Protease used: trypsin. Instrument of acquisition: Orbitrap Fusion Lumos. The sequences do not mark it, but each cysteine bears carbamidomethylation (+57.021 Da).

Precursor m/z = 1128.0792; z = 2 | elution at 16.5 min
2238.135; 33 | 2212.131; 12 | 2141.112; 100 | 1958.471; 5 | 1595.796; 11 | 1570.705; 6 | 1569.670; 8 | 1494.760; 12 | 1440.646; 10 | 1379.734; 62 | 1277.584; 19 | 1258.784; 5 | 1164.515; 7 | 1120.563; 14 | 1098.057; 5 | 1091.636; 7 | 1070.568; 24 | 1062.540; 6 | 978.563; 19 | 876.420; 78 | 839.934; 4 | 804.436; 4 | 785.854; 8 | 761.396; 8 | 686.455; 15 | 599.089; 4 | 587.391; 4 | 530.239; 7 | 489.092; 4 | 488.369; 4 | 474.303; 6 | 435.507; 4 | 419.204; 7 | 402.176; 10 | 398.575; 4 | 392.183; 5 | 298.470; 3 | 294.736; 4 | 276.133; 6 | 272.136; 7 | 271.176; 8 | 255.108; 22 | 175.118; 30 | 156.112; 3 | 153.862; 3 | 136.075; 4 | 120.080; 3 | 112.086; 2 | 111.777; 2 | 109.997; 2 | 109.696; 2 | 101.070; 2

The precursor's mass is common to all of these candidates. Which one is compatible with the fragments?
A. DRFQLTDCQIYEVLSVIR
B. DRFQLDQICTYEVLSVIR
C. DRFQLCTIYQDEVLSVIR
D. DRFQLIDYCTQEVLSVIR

DRFQLTDCQIYEVLSVIR, choice A. b and y ions matched to peaks: 17 for A, 12 for B, 10 for C and 10 for D.

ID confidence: confident
Fragment annotation:
Q immonium: 101.070
R-NH3 immonium: 112.086
F immonium: 120.080
Y immonium: 136.075
y1: 175.118
b2-NH3: 255.108
y2-NH3: 271.176
b2: 272.136
internal-FQ: 276.133
internal-YEV: 392.183
b3-NH3: 402.176
b3: 419.204
y4: 474.303
b4-NH3: 530.239
y5: 587.391
y6: 686.455
b6: 761.396
b7: 876.420
y8: 978.563
y17^2: 1070.568
y9: 1091.636
b9: 1164.515
b10: 1277.584
y11: 1379.734
b11: 1440.646
y12: 1494.760
y13: 1595.796